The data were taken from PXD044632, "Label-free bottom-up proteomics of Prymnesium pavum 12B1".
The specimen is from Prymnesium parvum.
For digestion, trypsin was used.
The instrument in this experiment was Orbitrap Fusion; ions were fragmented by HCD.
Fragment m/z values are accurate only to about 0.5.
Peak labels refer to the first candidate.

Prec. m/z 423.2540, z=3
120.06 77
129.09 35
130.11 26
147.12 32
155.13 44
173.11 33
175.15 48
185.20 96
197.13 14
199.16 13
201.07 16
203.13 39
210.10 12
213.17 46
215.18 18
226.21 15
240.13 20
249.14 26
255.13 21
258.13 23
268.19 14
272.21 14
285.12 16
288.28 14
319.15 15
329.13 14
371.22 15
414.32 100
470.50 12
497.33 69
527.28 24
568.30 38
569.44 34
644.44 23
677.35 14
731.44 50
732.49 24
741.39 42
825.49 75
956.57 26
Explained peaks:
y1	175.15
y2	272.21
y4	497.33
y4++	249.14
y5	568.30
y8	825.49
y9	956.57
b2	213.17
y2-NH3	255.13
a2	185.20
b6-H2O++ or y5++	285.12
Shortlist:
1. VLVMGSLAPKPR, very high
Monoisotopic mass: 1266.7482 Da | Precursor error: -6.3 ppm | Bond coverage: 7 of 11 | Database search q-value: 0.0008 | Observed mass: 1266.740 Da | Stretches of unproven order: V1-L2, G5-L7, P9-K10